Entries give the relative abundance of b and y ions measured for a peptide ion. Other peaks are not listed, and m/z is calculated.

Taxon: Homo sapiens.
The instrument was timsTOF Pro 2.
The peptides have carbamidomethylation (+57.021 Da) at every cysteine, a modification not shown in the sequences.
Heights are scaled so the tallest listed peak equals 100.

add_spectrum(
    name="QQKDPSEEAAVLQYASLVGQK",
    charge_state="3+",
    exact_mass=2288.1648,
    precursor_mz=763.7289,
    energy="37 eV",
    mz_array=np.array([332.193, 385.219, 407.190, 431.261, 471.712, 500.246, 507.230, 542.749, 544.345, 592.283, 597.299, 631.377, 702.414, 865.478, 993.536, 1013.453, 1084.491, 1106.620, 1183.559]),
    intensity_array=np.array([100, 58, 23, 18, 63, 85, 71, 30, 45, 31, 56, 62, 12, 25, 31, 65, 13, 49, 32]),
    assignment=["y3", "b3", "b7^2", "y4", "b8^2", "b4", "b9^2", "b10^2", "y5", "b11^2", "b5", "y6", "y7", "y8", "y9", "b9", "b10", "y10", "b11"]
)

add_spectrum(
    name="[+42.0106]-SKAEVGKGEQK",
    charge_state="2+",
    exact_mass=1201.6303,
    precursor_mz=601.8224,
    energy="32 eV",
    mz_array=np.array([329.182, 745.420, 874.463, 945.500, 1056.532]),
    intensity_array=np.array([99, 100, 76, 64, 100]),
    assignment=["b3", "y7", "y8", "y9", "b10"]
)

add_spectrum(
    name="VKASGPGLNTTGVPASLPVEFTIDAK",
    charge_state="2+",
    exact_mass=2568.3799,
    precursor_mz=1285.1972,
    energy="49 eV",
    mz_array=np.array([547.309, 694.377, 1026.558, 1182.648, 1219.657, 1387.747]),
    intensity_array=np.array([58, 23, 91, 100, 47, 19]),
    assignment=["y5", "y6", "b11", "b13", "y11", "y13"]
)

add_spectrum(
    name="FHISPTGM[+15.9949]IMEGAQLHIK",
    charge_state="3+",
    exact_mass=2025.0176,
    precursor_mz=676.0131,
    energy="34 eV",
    mz_array=np.array([260.197, 285.135, 397.256, 398.219, 444.208, 485.251, 500.750, 510.340, 566.270, 582.303, 638.398, 683.351, 709.436, 722.868, 740.373, 766.457, 887.408, 895.500, 1000.492, 1026.540, 1317.597]),
    intensity_array=np.array([8, 47, 20, 100, 46, 50, 9, 9, 90, 28, 9, 9, 21, 60, 34, 43, 45, 37, 35, 39, 18]),
    assignment=["y2", "b2", "y3", "b3", "b8^2", "b4", "b9^2", "y4", "b10^2", "b5", "y5", "b6", "y6", "y13^2", "b7", "y7", "b8", "y8", "b9", "y9", "b12"]
)

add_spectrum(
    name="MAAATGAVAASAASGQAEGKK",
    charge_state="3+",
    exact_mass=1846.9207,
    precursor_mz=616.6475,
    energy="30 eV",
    mz_array=np.array([517.267, 532.309, 552.786, 637.839, 673.334, 673.357, 744.371]),
    intensity_array=np.array([38, 57, 46, 71, 15, 100, 93]),
    assignment=["y11^2", "y5", "y12^2", "y14^2", "b8", "y15^2", "b9"]
)

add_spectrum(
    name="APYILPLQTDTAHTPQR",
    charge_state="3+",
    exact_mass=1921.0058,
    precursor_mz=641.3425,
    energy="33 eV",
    mz_array=np.array([319.672, 332.160, 400.230, 405.714, 445.245, 501.278, 513.752, 558.329, 577.781, 634.323, 638.337, 682.849, 709.374, 739.392, 768.465, 795.934, 810.422, 810.425, 877.465, 925.449, 1026.496, 1154.555, 1267.639, 1364.692]),
    intensity_array=np.array([32, 53, 26, 47, 61, 14, 35, 25, 42, 15, 25, 100, 34, 32, 7, 32, 18, 34, 36, 7, 31, 6, 15, 7]),
    assignment=["y5^2", "b3", "y3", "y7^2", "b4", "y4", "y9^2", "b5", "y10^2", "y11^2", "y5", "y12^2", "y6", "y13^2", "b7", "y14^2", "y7", "b15^2", "y15^2", "y8", "y9", "y10", "y11", "y12"]
)

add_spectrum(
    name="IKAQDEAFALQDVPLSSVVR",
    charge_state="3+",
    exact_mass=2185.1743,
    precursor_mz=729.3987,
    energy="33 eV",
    mz_array=np.array([373.256, 379.232, 428.766, 441.282, 460.288, 487.751, 544.293, 547.320, 550.309, 556.309, 660.404, 665.836, 715.370, 756.389, 757.457, 856.525, 873.457, 903.457, 971.552, 974.494, 1087.578, 1099.611, 1330.664, 1429.732]),
    intensity_array=np.array([6, 85, 6, 21, 9, 18, 51, 49, 22, 22, 16, 10, 9, 15, 100, 11, 11, 7, 11, 9, 22, 9, 14, 9]),
    assignment=["y3", "y7^2", "y8^2", "b4", "y4", "b9^2", "b10^2", "y5", "y10^2", "b5", "y6", "b12^2", "b13^2", "b7", "y7", "y8", "y16^2", "b8", "y9", "b9", "b10", "y10", "b12", "b13"]
)

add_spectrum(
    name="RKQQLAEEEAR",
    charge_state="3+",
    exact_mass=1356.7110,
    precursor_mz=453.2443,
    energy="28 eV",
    mz_array=np.array([207.135, 246.156, 285.203, 375.199, 413.262, 504.241, 541.320, 601.312, 633.284, 654.405, 704.321, 725.442, 817.405]),
    intensity_array=np.array([100, 41, 15, 34, 15, 70, 37, 17, 70, 19, 63, 18, 7]),
    assignment=["b3^2", "y2", "b2", "y3", "b3", "y4", "b4", "y10^2", "y5", "b5", "y6", "b6", "y7"]
)

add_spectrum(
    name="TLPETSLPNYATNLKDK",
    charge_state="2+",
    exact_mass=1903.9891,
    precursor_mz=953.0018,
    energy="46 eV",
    mz_array=np.array([390.235, 503.319, 718.409, 952.510, 953.494, 1163.605]),
    intensity_array=np.array([67, 19, 96, 100, 22, 19]),
    assignment=["y3", "y4", "y6", "y8", "b9", "y10"]
)

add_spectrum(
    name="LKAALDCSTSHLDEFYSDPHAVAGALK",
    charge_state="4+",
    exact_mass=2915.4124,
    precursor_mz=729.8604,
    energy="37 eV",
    mz_array=np.array([313.223, 383.732, 384.261, 388.255, 432.259, 459.293, 497.345, 524.261, 533.288, 558.361, 612.372, 629.398, 688.354, 766.457, 772.402, 863.510, 978.537, 1027.462, 1029.500, 1210.545, 1228.632, 1267.087, 1302.605]),
    intensity_array=np.array([37, 96, 37, 18, 72, 65, 37, 100, 47, 15, 31, 47, 35, 85, 49, 16, 41, 32, 15, 18, 44, 74, 50]),
    assignment=["b3", "y8^2", "b4", "y4", "y9^2", "y5", "b5", "b10^2", "y11^2", "y6", "b6", "y7", "y13^2", "y8", "b7", "y9", "y10", "b18^2", "y19^2", "y22^2", "y12", "y23^2", "y24^2"]
)

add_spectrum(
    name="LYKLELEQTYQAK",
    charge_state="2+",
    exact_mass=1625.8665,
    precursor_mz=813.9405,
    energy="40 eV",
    mz_array=np.array([277.155, 346.208, 405.250, 509.272, 518.334, 610.320, 647.376, 738.378, 760.460, 867.421, 889.503, 980.505, 1017.562, 1109.547, 1118.609, 1222.631, 1281.672, 1350.726, 1409.731]),
    intensity_array=np.array([49, 51, 53, 66, 92, 80, 51, 45, 52, 52, 10, 92, 9, 100, 20, 97, 28, 29, 24]),
    assignment=["b2", "y3", "b3", "y4", "b4", "y5", "b5", "y6", "b6", "y7", "b7", "y8", "b8", "y9", "b9", "y10", "b10", "y11", "b11"]
)

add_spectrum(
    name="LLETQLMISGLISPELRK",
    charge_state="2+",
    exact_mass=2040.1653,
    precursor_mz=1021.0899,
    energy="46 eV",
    mz_array=np.array([457.266, 585.324, 642.393, 698.408, 729.425, 842.509, 942.533, 1012.615, 1099.647, 1199.670, 1212.731, 1343.771, 1456.856]),
    intensity_array=np.array([65, 65, 53, 65, 100, 21, 19, 44, 44, 34, 16, 37, 66]),
    assignment=["b4", "b5", "y5", "b6", "y6", "y7", "b8", "y9", "y10", "b11", "y11", "y12", "y13"]
)

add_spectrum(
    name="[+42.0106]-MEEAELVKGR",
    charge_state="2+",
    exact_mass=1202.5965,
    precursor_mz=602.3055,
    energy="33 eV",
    mz_array=np.array([303.101, 432.144, 459.304, 503.181, 572.388, 701.430, 772.468, 901.510, 1030.553]),
    intensity_array=np.array([10, 100, 20, 22, 90, 41, 40, 26, 46]),
    assignment=["b2", "b3", "y4", "b4", "y5", "y6", "y7", "y8", "y9"]
)

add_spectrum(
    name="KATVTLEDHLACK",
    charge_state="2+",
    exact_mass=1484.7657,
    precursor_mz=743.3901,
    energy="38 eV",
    mz_array=np.array([301.187, 307.143, 378.181, 400.255, 491.265, 501.303, 614.387, 628.324, 743.350, 743.430, 858.457, 872.393, 985.477, 995.516, 1086.525, 1108.600, 1179.637, 1185.593, 1286.641, 1339.667, 1357.678]),
    intensity_array=np.array([100, 59, 59, 41, 65, 43, 38, 71, 38, 46, 62, 10, 10, 20, 43, 10, 46, 21, 23, 40, 10]),
    assignment=["b3", "y2", "y3", "b4", "y4", "b5", "b6", "y5", "y6", "b7", "b8", "y7", "y8", "b9", "y9", "b10", "b11", "y10", "y11", "b12", "y12"]
)